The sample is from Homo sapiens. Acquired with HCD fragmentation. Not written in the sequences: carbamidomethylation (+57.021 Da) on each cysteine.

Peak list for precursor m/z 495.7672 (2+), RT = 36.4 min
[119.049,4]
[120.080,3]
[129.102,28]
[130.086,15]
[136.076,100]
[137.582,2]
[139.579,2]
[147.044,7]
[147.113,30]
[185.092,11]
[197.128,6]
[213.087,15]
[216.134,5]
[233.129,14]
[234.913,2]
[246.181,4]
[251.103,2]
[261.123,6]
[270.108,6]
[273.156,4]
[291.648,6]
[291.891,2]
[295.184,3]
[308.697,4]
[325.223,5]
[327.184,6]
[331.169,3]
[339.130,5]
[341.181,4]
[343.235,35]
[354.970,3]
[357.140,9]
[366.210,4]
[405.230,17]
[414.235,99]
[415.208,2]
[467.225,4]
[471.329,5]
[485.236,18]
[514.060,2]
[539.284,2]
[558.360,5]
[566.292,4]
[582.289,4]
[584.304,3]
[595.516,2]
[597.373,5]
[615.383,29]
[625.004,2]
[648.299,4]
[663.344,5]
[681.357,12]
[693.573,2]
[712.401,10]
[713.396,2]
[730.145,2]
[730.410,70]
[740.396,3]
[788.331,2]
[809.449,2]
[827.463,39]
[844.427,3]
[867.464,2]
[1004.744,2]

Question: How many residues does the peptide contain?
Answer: 9 residues long.

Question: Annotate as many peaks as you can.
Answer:
y1 +K: 147.113
y2 +V: 246.181
y3 +P: 343.235
y4 +K: 471.329
y5 +S: 558.360
y6 +G: 615.383
y7 +D: 730.410
y8 +P: 827.463
y8^2+: 414.235
b2 +YP: 261.123
b6: 648.299
b8 +PV: 844.427
y1-H2O: 129.102
y1-NH3: 130.086
y3-H2O: 325.223
y6-H2O: 597.373
y7-H2O: 712.401
y8-H2O: 809.449
y8-H2O^2+: 405.230
a2: 233.129
int PD-CO: 185.092
int PV: 197.128
int PD: 213.087
int SK: 216.134
int PDG: 270.108
int GSK: 273.156
int PDGS: 357.140
int PDGSK: 485.236
int PDGSKP: 582.289
immonium Y: 136.076

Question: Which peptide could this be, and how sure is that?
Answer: YPDGSKPVK [0.99]

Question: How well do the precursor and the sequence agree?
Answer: That is an error of +1.7 ppm, since the calculated m/z is 495.7664.

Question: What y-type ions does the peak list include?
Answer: y1, y2, y3, y4, y5, y6, y7 and y8.

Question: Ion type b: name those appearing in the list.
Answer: b2, b6 and b8.